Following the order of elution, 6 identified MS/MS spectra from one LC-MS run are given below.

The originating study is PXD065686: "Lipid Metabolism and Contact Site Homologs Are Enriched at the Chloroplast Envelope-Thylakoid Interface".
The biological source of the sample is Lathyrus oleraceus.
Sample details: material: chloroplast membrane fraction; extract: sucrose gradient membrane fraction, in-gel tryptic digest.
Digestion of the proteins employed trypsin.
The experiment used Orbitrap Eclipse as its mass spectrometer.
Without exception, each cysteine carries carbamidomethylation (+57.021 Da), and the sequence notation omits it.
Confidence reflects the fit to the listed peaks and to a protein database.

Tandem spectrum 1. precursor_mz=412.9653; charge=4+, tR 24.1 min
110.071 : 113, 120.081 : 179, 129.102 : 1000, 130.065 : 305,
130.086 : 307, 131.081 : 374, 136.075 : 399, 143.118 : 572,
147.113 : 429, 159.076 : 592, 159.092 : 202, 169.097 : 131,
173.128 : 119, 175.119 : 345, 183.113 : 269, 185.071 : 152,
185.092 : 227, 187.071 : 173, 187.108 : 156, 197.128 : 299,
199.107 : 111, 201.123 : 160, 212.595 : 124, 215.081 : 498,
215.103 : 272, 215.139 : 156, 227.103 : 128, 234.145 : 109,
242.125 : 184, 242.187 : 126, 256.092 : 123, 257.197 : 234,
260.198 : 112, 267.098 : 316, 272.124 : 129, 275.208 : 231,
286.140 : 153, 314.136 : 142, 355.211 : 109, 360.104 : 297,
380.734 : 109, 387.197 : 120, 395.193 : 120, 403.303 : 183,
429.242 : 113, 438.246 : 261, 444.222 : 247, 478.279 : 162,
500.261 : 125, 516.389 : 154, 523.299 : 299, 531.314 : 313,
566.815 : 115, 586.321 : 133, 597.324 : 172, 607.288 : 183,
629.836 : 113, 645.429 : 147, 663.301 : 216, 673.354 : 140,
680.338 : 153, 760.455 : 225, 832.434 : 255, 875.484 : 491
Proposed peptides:
1. VDASSGSGLDDELKKK | 0.99
Marked peaks:
ion	m/z
y1-H2O	129.102
y1-NH3	130.086
y1	147.113
a2	187.108
b2	215.103
y2-H2O	257.197
y2	275.208
b3	286.140
internal DDE	360.104
y6 2+	380.734
y3	403.303
y7-H2O 2+	429.242
y7 2+	438.246
y4	516.389
y9 2+	523.299
y10 2+	566.815
y11-H2O 2+	586.321
y12-H2O 2+	629.836
y5	645.429
y13-H2O 2+	673.354
y6	760.455
y7	875.484

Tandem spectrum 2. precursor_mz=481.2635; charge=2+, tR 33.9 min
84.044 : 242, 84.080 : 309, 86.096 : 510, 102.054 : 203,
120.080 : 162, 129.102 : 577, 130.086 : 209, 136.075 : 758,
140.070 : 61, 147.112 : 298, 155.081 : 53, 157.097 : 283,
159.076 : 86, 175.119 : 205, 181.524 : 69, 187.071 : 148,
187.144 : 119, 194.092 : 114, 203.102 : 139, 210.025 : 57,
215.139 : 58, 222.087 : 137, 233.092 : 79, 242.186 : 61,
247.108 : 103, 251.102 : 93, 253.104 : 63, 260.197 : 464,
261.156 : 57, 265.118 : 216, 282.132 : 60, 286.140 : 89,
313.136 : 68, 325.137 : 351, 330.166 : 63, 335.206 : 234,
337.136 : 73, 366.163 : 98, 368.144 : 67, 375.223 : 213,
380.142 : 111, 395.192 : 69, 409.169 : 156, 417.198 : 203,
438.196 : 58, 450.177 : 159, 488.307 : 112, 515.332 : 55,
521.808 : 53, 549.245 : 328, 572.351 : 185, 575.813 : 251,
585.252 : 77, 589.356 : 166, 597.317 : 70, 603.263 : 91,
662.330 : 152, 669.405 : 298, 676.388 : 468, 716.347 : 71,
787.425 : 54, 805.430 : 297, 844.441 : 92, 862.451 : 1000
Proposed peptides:
1. VGESTLDIK | 0.99
Marked peaks:
ion	m/z
immonium E-H2O	84.044
immonium K-NH3	84.080
immonium L/I	86.096
immonium E	102.054
a2	129.102
y1-NH3	130.086
y1	147.112
b2	157.097
internal GE-CO	159.076
internal GE	187.071
internal TL-CO	187.144
internal TL	215.139
y2-H2O	242.186
y2	260.197
b3	286.140
internal TLD	330.166
y3	375.223
internal STLD	417.198
y4	488.307
y5	589.356
y6	676.388
y7-H2O	787.425
y7	805.430
y8-H2O	844.441
y8	862.451

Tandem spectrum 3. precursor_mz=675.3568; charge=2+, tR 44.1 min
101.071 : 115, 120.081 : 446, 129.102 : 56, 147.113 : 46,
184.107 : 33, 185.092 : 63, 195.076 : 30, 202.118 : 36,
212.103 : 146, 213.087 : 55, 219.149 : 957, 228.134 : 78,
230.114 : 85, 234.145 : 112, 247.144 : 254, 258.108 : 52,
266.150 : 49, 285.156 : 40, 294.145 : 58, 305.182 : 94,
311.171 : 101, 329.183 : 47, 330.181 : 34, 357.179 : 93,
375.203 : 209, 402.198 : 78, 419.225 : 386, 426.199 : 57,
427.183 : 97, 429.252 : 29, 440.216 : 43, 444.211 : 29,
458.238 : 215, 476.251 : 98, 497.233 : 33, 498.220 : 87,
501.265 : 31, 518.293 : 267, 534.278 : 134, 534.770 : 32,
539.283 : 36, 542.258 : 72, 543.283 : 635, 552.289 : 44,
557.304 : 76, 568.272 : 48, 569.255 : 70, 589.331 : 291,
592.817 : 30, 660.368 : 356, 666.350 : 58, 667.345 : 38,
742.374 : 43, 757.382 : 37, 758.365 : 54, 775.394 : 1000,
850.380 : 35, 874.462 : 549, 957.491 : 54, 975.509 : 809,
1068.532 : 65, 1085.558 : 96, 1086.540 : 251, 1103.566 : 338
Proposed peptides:
1. FVQTVDAAVNASK | 0.99
Marked peaks:
ion	m/z
immonium Q	101.071
immonium F	120.081
y1-H2O	129.102
y1	147.113
internal QT-CO	202.118
internal QT-H2O	212.103
a2	219.149
internal VQ	228.134
internal QT	230.114
y2	234.145
b2	247.144
internal DAA	258.108
internal AVN	285.156
y3	305.182
internal VQT-H2O	311.171
internal VQT	329.183
internal VDAA	357.179
b3	375.203
y4-NH3	402.198
y4	419.225
internal QTVD	444.211
b4-H2O	458.238
b4	476.251
y5-NH3	501.265
y5	518.293
y11-H2O 2+	543.283
y11 2+	552.289
b5-H2O	557.304
y6	589.331
y12-H2O 2+	592.817
y7	660.368
prec-H2O 2+	666.350
y8-H2O	757.382
y8-NH3	758.365
y8	775.394
y9	874.462
y10	975.509
y11-H2O	1085.558
y11-NH3	1086.540
y11	1103.566

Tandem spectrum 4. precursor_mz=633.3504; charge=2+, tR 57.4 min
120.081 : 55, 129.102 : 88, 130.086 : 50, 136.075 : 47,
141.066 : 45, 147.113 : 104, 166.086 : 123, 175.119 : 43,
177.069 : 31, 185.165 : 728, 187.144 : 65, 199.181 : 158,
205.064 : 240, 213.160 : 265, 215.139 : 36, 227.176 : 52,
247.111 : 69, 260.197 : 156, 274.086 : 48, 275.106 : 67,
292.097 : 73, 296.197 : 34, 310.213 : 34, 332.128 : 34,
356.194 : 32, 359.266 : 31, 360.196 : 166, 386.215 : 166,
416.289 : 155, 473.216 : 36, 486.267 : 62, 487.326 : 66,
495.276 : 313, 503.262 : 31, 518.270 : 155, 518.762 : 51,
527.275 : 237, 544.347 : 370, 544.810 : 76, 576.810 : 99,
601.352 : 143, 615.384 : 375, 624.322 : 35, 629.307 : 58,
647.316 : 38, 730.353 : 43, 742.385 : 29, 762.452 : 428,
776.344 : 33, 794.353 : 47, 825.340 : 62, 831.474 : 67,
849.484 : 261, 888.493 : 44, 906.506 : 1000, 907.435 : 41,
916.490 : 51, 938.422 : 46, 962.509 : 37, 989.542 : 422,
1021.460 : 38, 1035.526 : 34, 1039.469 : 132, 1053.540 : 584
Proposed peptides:
1. LVM(+15.99)GSFAGAGVIK | 0.99
Marked peaks:
ion	m/z
immonium F	120.081
y1-H2O	129.102
y1-NH3	130.086
y1	147.113
internal M(+15.99)G-CO	177.069
a2	185.165
internal M(+15.99)G	205.064
b2	213.160
internal VM(+15.99)	247.111
y2	260.197
internal M(+15.99)GS-H2O	274.086
internal M(+15.99)GS	292.097
b3-CH4SO	296.197
y3	359.266
b3	360.196
y4	416.289
y5	487.326
y11-CH4SO 2+	495.276
y11-H2O 2+	518.270
y11-NH3 2+	518.762
y11 2+	527.275
y6	544.347
y12-CH4SO 2+	544.810
y12 2+	576.810
prec-CH4SO 2+	601.352
y7	615.384
y8	762.452
y9-H2O	831.474
y9	849.484
y10-H2O	888.493
y10	906.506
b10	907.435
y11-CH4SO	989.542
y11-H2O	1035.526
y11	1053.540

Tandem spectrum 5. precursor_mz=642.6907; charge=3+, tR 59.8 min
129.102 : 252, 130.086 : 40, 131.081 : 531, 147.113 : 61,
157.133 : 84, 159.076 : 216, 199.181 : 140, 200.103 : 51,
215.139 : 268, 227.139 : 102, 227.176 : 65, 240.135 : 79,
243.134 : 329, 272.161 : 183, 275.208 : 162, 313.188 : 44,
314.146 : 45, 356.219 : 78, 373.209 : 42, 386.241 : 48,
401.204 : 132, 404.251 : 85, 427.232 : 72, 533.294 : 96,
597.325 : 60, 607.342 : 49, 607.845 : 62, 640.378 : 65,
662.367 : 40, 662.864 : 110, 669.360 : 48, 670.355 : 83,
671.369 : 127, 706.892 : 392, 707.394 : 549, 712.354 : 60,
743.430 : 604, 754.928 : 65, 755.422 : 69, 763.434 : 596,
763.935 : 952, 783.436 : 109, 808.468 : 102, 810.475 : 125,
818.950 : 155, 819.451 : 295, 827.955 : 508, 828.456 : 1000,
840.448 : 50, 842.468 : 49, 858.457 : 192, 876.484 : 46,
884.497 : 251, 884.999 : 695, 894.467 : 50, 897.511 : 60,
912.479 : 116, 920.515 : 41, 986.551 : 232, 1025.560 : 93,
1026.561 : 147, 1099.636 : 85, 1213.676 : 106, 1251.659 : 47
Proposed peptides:
1. SALELAQNIKDPIEEKK | 0.99
Marked peaks:
ion	m/z
y1-H2O	129.102
y1-NH3	130.086
a2	131.081
y1	147.113
b2	159.076
internal AQ	200.103
internal LE-CO	215.139
internal LE	243.134
b3	272.161
y2	275.208
internal LAQ	313.188
internal AQN	314.146
internal LEL	356.219
a4	373.209
y3-H2O	386.241
b4	401.204
y3	404.251
internal LAQN	427.232
y4	533.294
internal PIEEK	597.325
y10 2+	607.342
y10 2+ isotope	607.845
y11-H2O 2+	662.367
y11-NH3 2+	662.864
y11 2+	671.369
y12 2+	706.892
y12 2+ isotope	707.394
y6	743.430
y13-NH3 2+	754.928
y13 2+	763.434
y13 2+ isotope	763.935
y14-H2O 2+	818.950
y14-H2O 2+ isotope	819.451
y14 2+	827.955
y14 2+ isotope	828.456
y7-H2O	840.448
y7	858.457
y15 2+	884.497
y8	986.551
y9	1099.636
y10	1213.676

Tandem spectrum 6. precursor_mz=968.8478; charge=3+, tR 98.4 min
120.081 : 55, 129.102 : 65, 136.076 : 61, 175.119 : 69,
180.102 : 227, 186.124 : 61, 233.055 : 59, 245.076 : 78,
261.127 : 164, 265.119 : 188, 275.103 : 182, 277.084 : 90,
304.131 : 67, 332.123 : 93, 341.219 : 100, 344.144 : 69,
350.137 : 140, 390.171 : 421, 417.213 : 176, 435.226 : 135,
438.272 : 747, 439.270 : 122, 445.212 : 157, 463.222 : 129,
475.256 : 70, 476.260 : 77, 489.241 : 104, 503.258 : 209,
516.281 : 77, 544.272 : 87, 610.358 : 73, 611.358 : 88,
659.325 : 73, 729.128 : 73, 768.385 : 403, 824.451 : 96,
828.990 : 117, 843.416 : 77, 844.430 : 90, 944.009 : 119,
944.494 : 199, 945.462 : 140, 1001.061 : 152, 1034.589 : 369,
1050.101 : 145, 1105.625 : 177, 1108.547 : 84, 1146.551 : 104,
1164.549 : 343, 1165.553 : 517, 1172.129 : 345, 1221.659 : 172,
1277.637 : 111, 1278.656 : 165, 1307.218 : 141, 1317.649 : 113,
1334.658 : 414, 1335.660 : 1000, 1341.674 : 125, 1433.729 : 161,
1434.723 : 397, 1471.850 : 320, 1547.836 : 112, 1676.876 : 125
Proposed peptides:
1. EYGLVDEVIDDGKPGLVAPIVDATPPPK | 0.90
Marked peaks:
ion	m/z
y1-H2O	129.102
immonium Y	136.076
a2	265.119
b2-H2O	275.103
b3-H2O	332.123
y3	341.219
internal VDE	344.144
b3	350.137
a4	435.226
y4	438.272
b4-H2O	445.212
b4	463.222
b5-H2O	544.272
y6	610.358
y8	824.451
y17 2+	828.990
y19 2+	944.009
y10	1034.589
y21 2+	1050.101
y11	1105.625
y23 2+	1172.129
y24 2+	1221.659
y15	1471.850